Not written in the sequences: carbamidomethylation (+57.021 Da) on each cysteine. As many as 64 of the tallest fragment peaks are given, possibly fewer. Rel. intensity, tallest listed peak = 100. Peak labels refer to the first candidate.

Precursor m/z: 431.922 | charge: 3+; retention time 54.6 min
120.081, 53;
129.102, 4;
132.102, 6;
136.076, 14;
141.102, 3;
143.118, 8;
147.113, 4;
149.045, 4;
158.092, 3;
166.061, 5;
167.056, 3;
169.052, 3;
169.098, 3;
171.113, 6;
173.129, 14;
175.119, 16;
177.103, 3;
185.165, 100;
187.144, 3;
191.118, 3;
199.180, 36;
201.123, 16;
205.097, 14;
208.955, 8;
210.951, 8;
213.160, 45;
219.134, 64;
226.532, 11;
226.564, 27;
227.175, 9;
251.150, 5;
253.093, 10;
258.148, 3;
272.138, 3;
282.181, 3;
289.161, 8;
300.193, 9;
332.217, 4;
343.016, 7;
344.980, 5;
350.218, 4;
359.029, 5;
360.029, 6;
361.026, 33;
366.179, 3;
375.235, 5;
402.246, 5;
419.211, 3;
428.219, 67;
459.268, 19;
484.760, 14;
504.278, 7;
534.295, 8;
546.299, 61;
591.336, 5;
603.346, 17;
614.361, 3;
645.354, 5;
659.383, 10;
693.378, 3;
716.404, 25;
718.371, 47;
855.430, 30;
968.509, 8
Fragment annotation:
175.119 → y1 +R
375.235 → y3 +SI
504.278 → y4 +E
603.346 → y5 +V
718.371 → y6 +D
855.430 → y7 +H
428.219 → y7^2
968.509 → y8 +I
484.760 → y8^2
534.295 → y9^2 +V
227.175 → b2 +II
158.092 → y1-NH3
419.211 → y7-H2O^2
199.180 → a2
350.218 → internal VIH
366.179 → internal IHD
Potential peptides:
- IIVIHDVESIR, probability 99%
Calculated monoisotopic mass: 1292.7452 Da; Share of listed intensity explained: 29%; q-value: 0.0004; Observed mass: 1292.744 Da; Stretches of unproven order: S9-I10

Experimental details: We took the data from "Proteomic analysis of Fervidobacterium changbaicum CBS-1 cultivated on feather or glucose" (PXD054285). The sample is from Fervidobacterium changbaicum. Recorded for this sample: strain: CBS-1; genome: CP026721. Enzyme used for proteolysis: trypsin. Tandem mass spectra were obtained on Orbitrap Exploris 480.